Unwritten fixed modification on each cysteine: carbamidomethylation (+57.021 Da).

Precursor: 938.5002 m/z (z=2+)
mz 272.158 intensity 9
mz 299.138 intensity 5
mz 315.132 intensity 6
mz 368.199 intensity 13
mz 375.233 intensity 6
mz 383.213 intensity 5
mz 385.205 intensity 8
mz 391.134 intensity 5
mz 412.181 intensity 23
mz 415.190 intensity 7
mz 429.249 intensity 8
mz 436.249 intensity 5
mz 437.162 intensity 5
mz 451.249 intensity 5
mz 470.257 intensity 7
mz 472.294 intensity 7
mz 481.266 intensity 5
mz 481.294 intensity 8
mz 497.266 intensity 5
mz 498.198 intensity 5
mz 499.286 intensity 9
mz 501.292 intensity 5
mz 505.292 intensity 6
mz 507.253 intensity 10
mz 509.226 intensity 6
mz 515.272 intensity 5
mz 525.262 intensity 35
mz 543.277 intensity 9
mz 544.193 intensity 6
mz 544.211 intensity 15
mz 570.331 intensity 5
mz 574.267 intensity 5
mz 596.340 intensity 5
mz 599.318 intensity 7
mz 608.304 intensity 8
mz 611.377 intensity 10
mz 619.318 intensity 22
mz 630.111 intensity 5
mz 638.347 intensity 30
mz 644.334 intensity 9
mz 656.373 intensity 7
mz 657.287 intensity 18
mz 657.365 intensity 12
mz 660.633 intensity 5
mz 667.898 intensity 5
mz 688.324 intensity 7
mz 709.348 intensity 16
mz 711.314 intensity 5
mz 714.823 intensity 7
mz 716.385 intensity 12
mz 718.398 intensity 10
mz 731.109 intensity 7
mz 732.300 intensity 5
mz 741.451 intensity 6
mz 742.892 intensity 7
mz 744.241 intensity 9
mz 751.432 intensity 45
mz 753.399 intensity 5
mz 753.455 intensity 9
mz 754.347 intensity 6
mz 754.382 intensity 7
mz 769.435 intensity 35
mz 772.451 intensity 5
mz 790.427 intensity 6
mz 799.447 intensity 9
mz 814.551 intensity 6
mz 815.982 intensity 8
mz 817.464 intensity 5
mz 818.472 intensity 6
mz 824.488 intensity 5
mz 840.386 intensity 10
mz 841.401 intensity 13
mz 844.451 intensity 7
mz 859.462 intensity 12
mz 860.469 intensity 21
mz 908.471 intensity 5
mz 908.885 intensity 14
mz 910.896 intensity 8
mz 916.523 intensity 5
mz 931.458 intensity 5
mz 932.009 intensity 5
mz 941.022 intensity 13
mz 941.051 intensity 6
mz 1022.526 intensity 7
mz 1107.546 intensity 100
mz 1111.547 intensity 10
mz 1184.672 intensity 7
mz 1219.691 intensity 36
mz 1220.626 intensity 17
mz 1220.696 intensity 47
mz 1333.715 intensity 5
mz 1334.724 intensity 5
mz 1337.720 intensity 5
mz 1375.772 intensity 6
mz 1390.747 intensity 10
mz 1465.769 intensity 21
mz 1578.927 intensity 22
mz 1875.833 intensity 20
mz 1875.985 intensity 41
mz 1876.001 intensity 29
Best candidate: SAPSSLILPGLMTPSGGYK
Confidence in the match: strong, 90%
Mods: none
Molecular formula: C84H138N20O26S
Precursor mass error: +2.5 ppm
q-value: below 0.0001
Protein: Ribonucleoside-diphosphate reductase subunit beta (CCNA_00261, A0A0H3C4U9)
Protein positions: 2-20
Organism: Caulobacter vibrioides
Precursor neutral mass: 1874.986 Da
Fragment assignments: internal PSSL (385.205), b5-H2O (412.181), b6-H2O (525.262), b6 (543.277), y6 (608.304), internal PSSLIL (611.377), b7-H2O (638.347), y7 (709.348), a8 (741.451), b8-H2O (751.432), b8 (769.435), y8 (840.386), y17^2 (859.462), y11 (1107.546), y12 (1220.626), y13 (1333.715), y13 isotope (1334.724), p (1875.985)

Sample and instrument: The sample originates from Caulobacter vibrioides NA1000. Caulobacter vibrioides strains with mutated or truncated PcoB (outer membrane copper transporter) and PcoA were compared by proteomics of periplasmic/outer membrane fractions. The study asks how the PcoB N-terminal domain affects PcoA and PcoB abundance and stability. Recorded for this sample: strain: NA1000; medium: PYE. The peptides result from digestion with trypsin. Acquisition instrument: timsTOF Pro.